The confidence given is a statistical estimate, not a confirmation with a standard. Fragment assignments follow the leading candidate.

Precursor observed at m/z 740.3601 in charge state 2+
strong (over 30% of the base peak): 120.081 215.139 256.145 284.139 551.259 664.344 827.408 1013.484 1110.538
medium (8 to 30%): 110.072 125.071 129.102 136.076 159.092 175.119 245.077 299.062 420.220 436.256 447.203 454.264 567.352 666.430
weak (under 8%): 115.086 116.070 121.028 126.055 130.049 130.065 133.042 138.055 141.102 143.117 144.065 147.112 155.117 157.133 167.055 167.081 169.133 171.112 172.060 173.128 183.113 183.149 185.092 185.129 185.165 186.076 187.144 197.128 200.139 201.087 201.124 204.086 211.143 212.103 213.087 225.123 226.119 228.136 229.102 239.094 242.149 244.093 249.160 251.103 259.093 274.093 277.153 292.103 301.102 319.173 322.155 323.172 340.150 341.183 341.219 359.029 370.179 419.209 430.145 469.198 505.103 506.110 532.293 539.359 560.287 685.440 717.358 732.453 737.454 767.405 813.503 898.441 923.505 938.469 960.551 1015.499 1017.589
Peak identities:
175.119: y1+
319.173: y3+
420.220: y4+
551.259: y5+
664.344: y6+
827.408: y7+
1013.484: y8+
1110.538: y9+
370.179: b3+
229.102: a2+
447.203: PWY internal
560.287: IPWY internal
136.076: imm(Y)
159.092: imm(W)
Call: C[+39.9949]IIPWYIMTSGR (70%)

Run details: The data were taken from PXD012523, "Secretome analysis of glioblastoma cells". Source organism: Homo sapiens. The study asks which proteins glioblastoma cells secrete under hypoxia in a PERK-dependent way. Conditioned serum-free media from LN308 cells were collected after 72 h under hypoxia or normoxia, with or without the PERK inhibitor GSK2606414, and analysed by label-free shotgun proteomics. Peptides were produced with trypsin as the protease. Mass spectrometer: Q Exactive.